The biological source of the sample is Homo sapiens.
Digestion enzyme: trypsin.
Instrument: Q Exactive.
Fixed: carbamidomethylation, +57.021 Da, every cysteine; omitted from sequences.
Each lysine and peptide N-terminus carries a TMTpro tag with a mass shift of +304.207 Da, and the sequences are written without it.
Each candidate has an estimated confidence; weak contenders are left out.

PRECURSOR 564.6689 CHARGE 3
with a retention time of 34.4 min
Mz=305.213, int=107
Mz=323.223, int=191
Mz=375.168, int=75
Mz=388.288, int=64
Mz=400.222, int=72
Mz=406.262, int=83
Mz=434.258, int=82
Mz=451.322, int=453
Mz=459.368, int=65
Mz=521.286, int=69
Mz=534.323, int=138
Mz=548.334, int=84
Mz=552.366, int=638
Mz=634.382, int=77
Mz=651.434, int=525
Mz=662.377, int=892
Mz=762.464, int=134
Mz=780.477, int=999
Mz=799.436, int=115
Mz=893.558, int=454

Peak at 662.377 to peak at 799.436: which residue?
Gap: 137.059 | Match: histidine (H) | Residue mass: 137.059

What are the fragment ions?
451.32	y1+
552.37	y2+
651.43	y3+
780.48	y4+
893.56	y5+
406.26	b1+
534.32	b2+
662.38	b3+
799.44	b4+
400.22	b4++
521.29	b6++
762.46	y4-H2O+
634.38	a3+
305.21	cleaved tag

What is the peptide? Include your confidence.
TQQHLEVTK
Estimated confidence: high
Close rivals: none found